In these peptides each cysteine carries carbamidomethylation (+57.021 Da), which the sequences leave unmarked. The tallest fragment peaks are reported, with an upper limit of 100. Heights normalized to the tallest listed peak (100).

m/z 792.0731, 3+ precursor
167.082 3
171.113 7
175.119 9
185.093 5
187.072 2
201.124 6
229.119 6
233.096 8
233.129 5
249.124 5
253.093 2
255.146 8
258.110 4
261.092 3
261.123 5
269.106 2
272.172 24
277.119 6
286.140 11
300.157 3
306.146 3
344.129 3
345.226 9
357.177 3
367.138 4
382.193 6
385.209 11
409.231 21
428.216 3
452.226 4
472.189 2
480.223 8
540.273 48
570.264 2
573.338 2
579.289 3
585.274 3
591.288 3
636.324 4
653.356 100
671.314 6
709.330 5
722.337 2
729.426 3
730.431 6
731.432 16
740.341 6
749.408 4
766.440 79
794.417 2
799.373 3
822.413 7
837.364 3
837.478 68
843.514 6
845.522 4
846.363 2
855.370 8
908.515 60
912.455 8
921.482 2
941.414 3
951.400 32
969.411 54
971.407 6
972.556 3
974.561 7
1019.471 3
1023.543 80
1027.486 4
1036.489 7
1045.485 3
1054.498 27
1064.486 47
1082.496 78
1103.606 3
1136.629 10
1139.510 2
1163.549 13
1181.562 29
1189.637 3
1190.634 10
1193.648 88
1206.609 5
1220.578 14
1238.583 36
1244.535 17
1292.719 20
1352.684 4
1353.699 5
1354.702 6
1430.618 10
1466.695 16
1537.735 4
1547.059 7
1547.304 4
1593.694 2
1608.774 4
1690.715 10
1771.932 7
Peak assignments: 175.119 y1 | 272.172 y2 | 409.231 y3 | 540.273 y4 | 653.356 y5 | 766.440 y6 | 837.478 y7 | 908.515 y8 | 1023.543 y9 | 1136.629 y10 | 1193.648 y11 | 1292.719 y12 | 1771.932 y16 | 261.092 b2 | 740.341 b6 | 855.370 b7 | 969.411 b8 | 1082.496 b9 | 1181.562 b10 | 591.288 b10(2+) | 1238.583 b11 | 1466.695 b13 | 1537.735 b14 | 1608.774 b15 | 255.146 y2-17 | 636.324 y5-17 | 749.408 y6-17 | 344.129 b3-18 | 472.189 b4-18 | 585.274 b5-18 | 722.337 b6-18 | 837.364 b7-18 | 951.400 b8-18 | 1064.486 b9-18 | 1163.549 b10-18 | 1220.578 b11-18 | 233.096 a2 | 941.414 a8 | 1054.498 a9 | 171.113 int GL | 187.072 int DA | 201.124 int LD-28 | 229.119 int LD | 253.093 int HD | 258.110 int DAA | 269.106 int MH | 286.140 int GLD | 300.157 int LDA | 357.177 int GLDA | 367.138 int HDN | 382.193 int LMH | 385.209 int VGLD | 480.223 int LHDN
Potential peptides:
1. EMTQLHDNIVGLDAAILMHPR (confident, 99%)
Mods: none; Formula: C102H168N30O31S2; Error: +1.7 ppm; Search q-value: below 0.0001; Measured neutral mass: 2373.197 Da; Stretches of unproven order: E1-M2, T3-L5
Probable co-eluting peptide: SAFEFTPYWGCDLQTEHER (3+), giving 306.146 b3 | 570.264 y4 | 671.314 y5 | 799.373 y6 | 912.455 y7 | 1027.486 y8 | 1244.535 y10 | 1430.618 y11

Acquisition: Experimental condition: organism: Treponema phagedenis; material: cell pellet. Proteins were subjected to digestion with trypsin. Acquisition was done on Q Exactive.